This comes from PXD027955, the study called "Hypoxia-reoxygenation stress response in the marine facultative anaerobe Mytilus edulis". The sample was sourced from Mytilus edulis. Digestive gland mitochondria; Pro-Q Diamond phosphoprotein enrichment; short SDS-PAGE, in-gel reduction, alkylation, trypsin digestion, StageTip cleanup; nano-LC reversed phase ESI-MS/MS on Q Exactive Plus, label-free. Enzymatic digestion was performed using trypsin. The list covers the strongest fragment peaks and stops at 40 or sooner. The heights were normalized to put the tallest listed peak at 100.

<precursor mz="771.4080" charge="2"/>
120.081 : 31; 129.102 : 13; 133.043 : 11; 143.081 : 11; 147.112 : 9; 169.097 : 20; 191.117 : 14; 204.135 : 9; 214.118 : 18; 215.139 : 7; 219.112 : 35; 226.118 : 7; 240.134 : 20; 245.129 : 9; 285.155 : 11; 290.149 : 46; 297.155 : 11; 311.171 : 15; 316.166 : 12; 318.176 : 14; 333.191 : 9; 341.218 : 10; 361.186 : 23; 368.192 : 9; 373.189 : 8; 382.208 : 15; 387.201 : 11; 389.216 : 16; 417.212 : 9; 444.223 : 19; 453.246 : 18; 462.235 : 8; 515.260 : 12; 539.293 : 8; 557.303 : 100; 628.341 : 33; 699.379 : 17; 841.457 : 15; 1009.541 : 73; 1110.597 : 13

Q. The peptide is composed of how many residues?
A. Peptide length = 19 residues.

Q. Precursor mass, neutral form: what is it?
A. The expression (m/z − 1.00728) × 2 evaluates to 1540.801 Da.

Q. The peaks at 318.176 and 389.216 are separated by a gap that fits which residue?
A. The two peaks differ by 71.040; this matches alanine (A), residue mass 71.037.

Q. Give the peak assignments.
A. 147.112 -> y1 +K | 204.135 -> y2 +G | 318.176 -> y4 +GG | 389.216 -> y5 +A | 557.303 -> y7 +PA | 628.341 -> y8 +A | 699.379 -> y9 +A | 841.457 -> y11 +AA | 1009.541 -> y13 +PA | 1110.597 -> y14 +T | 219.112 -> b2 +FA | 290.149 -> b3 +A | 361.186 -> b4 +A | 129.102 -> y1-H2O | 515.260 -> b6-H2O | 191.117 -> a2 | 333.191 -> a4 | 143.081 -> int AA | 169.097 -> int PA | 214.118 -> int AAA | 240.134 -> int PAA | 285.155 -> int AAAA | 297.155 -> int PAAG | 311.171 -> int PAAA | 382.208 -> int PAAAA | 453.246 -> int PAAAAA | 120.081 -> imm. F

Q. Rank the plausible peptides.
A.
* FAAAATPAAAAAPAAGGGK: 99%

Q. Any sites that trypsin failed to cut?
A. Zero.